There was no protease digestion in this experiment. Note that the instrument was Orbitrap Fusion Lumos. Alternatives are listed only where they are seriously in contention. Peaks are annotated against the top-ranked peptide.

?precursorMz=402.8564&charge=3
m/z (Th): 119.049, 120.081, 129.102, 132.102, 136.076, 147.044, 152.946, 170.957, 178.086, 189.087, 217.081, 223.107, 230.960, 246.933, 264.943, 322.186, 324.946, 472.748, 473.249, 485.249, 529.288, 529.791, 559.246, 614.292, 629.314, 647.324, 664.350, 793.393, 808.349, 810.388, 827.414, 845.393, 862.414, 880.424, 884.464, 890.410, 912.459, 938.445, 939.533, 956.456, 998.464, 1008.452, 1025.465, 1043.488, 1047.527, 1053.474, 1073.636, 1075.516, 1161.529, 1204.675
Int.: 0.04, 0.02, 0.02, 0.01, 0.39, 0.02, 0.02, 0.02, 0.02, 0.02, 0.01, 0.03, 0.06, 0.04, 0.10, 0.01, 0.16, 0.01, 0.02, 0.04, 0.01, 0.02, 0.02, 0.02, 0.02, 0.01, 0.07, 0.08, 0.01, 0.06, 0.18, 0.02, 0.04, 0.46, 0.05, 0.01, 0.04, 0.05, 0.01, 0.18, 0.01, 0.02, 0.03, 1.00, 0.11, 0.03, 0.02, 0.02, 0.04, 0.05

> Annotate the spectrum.
485.249 = y3 | 614.292 = y4 | 827.414 = y6 | 956.456 = y7 | 1043.488 = y8 | 810.388 = y6-NH3 | 938.445 = y7-H2O | 1008.452 = b8-NH3 | 223.107 = a2 | 189.087 = int SE-CO | 217.081 = int SE | 120.081 = imm F | 136.076 = imm Y

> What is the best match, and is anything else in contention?
YSEGREFRY
ID confidence: 0.99

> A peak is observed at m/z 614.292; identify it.
Identity of m/z 614.292: y4 - the last 4 residues (EFRY), charge 1+.

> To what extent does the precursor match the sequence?
The calculated m/z is 402.8561, so the error is +0.7 ppm.

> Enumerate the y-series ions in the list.
y3, y4, y6, y7 and y8.